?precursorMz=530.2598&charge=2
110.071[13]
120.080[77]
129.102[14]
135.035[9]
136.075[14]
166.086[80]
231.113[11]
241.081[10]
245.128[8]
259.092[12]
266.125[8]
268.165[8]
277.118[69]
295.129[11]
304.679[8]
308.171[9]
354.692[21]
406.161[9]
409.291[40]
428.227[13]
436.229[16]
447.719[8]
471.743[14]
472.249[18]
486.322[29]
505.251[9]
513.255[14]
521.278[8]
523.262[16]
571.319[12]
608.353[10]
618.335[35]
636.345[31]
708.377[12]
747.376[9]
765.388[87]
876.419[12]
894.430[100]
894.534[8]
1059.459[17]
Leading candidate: GLHQSIEEF
Confidence in the match: firm
Calculated monoisotopic mass: 1058.5033 Da
Mass error: +1.7 ppm
Explained intensity: 69%
Bonds covered: 6 of 8
Organism: Homo sapiens
Assignments:
m/z 166.086: y1 +F
m/z 295.129: y2 +E
m/z 308.171: b3 +GLH
m/z 436.229: b4 +Q
m/z 523.262: b5 +S
m/z 636.345: b6 +I
m/z 765.388: b7 +E
m/z 894.430: b8 +E
m/z 447.719: b8^2
m/z 277.118: y2-H2O
m/z 406.161: y3-H2O
m/z 505.251: b5-H2O
m/z 618.335: b6-H2O
m/z 747.376: b7-H2O
m/z 876.419: b8-H2O
m/z 608.353: a6
m/z 241.081: internal EE-H2O
m/z 259.092: internal EE
m/z 266.125: internal HQ
m/z 110.071: imm. H
m/z 120.080: imm. F

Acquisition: Sample: Homo sapiens. The peptides were not produced by a protease digestion step. For these measurements the instrument was LTQ FT.